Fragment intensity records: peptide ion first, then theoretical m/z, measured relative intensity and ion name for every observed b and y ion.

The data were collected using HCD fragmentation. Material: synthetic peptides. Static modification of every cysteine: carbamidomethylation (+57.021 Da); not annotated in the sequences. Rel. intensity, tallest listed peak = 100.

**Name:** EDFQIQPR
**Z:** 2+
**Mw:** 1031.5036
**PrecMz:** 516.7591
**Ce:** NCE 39
m/z | Rel. Int. | annotation
175.119 | 36 | y1
245.077 | 26 | b2
272.172 | 86 | y2
392.145 | 4 | b3
400.230 | 51 | y3
513.314 | 100 | y4
520.204 | 1 | b4
641.373 | 50 | y5
788.441 | 30 | y6
903.468 | 7 | y7

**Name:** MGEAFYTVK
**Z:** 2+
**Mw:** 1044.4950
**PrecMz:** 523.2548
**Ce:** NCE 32
m/z | Rel. Int. | annotation
147.113 | 11 | y1
189.069 | 33 | b2
246.181 | 10 | y2
318.112 | 17 | b3
329.184 | 1 | y5 2+
347.229 | 23 | y3
389.149 | 3 | b4
510.292 | 22 | y4
536.217 | 1 | b5
657.361 | 23 | y5
728.398 | 38 | y6
857.440 | 23 | y7
914.462 | 100 | y8

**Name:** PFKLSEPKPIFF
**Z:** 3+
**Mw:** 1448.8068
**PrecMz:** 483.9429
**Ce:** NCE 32
m/z | Rel. Int. | annotation
166.086 | 100 | y1
245.128 | 20 | b2
313.155 | 33 | y2
351.695 | 10 | b6 2+
373.223 | 28 | b3
374.723 | 7 | y6 2+
400.221 | 5 | b7 2+
464.269 | 18 | b8 2+
486.307 | 30 | b4
512.795 | 13 | b9 2+
523.292 | 18 | y4
569.337 | 26 | b10 2+
573.340 | 10 | b5
603.350 | 2 | y10 2+
642.871 | 10 | b11 2+
651.386 | 3 | y5
676.884 | 2 | y11 2+
702.382 | 41 | b6
748.439 | 21 | y6
799.435 | 9 | b7
927.530 | 16 | b8
964.514 | 2 | y8
1077.598 | 3 | y9
1137.667 | 2 | b10

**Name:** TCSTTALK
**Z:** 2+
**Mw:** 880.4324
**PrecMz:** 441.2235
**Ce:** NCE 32
m/z | Rel. Int. | annotation
147.113 | 41 | y1
260.197 | 9 | y2
262.086 | 30 | b2
331.234 | 6 | y3
390.700 | 10 | y7 2+
432.282 | 7 | y4
533.329 | 7 | y5
620.361 | 100 | y6
780.392 | 17 | y7

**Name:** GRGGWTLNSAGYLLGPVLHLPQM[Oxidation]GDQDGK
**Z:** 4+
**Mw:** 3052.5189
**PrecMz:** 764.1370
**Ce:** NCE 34
m/z | Rel. Int. | annotation
147.113 | 23 | y1
204.134 | 61 | y2
319.161 | 18 | y3
447.220 | 26 | y4
465.233 | 25 | b9 2+
496.211 | 5 | y9 2+
514.252 | 14 | b5
529.262 | 11 | b11 2+
562.247 | 5 | y5
610.794 | 14 | b12 2+
615.300 | 45 | b6
619.268 | 19 | y6
621.283 | 16 | y11 2+
667.336 | 10 | b13 2+
677.825 | 12 | y12 2+
728.384 | 58 | b7
766.304 | 8 | y7
775.885 | 45 | y14 2+
804.396 | 100 | y15 2+
842.427 | 51 | b8
860.938 | 62 | y16 2+
912.462 | 10 | b26 3+
917.480 | 24 | y17 2+
929.459 | 20 | b9
991.415 | 90 | y9
999.012 | 8 | y18 2+
999.506 | 12 | y28 3+
1000.496 | 17 | b10
1027.522 | 21 | y19 2+
1057.517 | 69 | b11
1104.499 | 25 | y10
1220.581 | 36 | b12
1241.558 | 26 | y11
1333.665 | 9 | b13

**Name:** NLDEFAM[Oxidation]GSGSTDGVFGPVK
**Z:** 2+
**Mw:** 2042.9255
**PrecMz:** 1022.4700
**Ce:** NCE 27
m/z | Rel. Int. | annotation
147.113 | 9 | y1
228.134 | 43 | b2
343.161 | 21 | b3
343.234 | 17 | y3
400.255 | 51 | y4
472.204 | 40 | b4
547.324 | 57 | y5
619.272 | 22 | b5
646.392 | 4 | y6
677.819 | 8 | y14 2+
690.309 | 21 | b6
703.414 | 33 | y7
713.338 | 8 | y15 2+
786.872 | 7 | y16 2+
818.441 | 10 | y8
837.345 | 16 | b7
851.393 | 2 | y17 2+
894.366 | 4 | b8
908.907 | 4 | y18 2+
919.488 | 16 | y9
965.449 | 3 | y19 2+
1006.520 | 15 | y10
1063.542 | 53 | y11
1125.452 | 3 | b11
1150.574 | 26 | y12
1207.595 | 100 | y13
1354.631 | 61 | y14
1425.668 | 59 | y15
1497.616 | 3 | b15
1572.736 | 24 | y16
1701.779 | 5 | y17
1816.806 | 3 | y18

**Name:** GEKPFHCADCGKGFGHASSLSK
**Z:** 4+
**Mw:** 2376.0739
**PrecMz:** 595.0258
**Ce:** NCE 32
m/z | Rel. Int. | annotation
147.113 | 60 | y1
187.071 | 20 | b2
234.145 | 30 | y2
348.677 | 19 | b6 2+
521.293 | 38 | y5
592.330 | 40 | y6
606.939 | 54 | y17 3+
688.312 | 100 | y19 3+
696.346 | 18 | b6
725.841 | 23 | y14 2+
731.011 | 29 | y20 3+
761.359 | 32 | y15 2+
786.410 | 31 | y8
841.375 | 51 | y16 2+
909.904 | 18 | y17 2+
972.417 | 18 | b18 2+
990.500 | 25 | y10
1042.441 | 19 | b9

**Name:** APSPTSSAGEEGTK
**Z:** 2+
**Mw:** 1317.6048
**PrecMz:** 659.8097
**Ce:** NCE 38
m/z | Rel. Int. | annotation
147.113 | 28 | y1
169.097 | 100 | b2
256.129 | 40 | b3
305.182 | 32 | y3
434.225 | 22 | y4
532.249 | 68 | y11 2+
620.289 | 52 | y6
624.291 | 9 | y13 2+
691.326 | 41 | y7
778.358 | 54 | y8
865.390 | 100 | y9
966.437 | 61 | y10
1063.490 | 86 | y11
1150.522 | 76 | y12

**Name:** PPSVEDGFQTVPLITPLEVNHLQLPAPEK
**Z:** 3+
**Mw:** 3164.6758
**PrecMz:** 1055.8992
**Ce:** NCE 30
m/z | Rel. Int. | annotation
147.113 | 15 | y1
276.155 | 5 | y2
282.145 | 9 | b3
373.208 | 96 | y3
381.213 | 16 | b4
444.245 | 10 | y4
510.256 | 27 | b5
541.298 | 81 | y5
573.817 | 5 | y10 2+
623.351 | 7 | y11 2+
625.283 | 40 | b6
654.382 | 28 | y6
682.304 | 14 | b7
687.872 | 5 | y12 2+
782.441 | 15 | y7
792.941 | 67 | y14 2+
829.373 | 30 | b8
843.465 | 27 | y15 2+
895.525 | 19 | y8
900.007 | 3 | y16 2+
957.431 | 36 | b9
1005.075 | 27 | y18 2+
1032.584 | 20 | y9
1058.479 | 41 | b10
1136.086 | 2 | b21 2+
1146.627 | 30 | y10
1157.547 | 100 | b11
1192.628 | 3 | b22 2+
1245.695 | 20 | y11
1256.658 | 3 | b23 2+
1313.200 | 2 | b24 2+
1367.684 | 14 | b13
1374.738 | 10 | y12
1480.768 | 10 | b14
1487.822 | 7 | y13
1581.816 | 3 | b15
1584.874 | 52 | y14
1685.922 | 17 | y15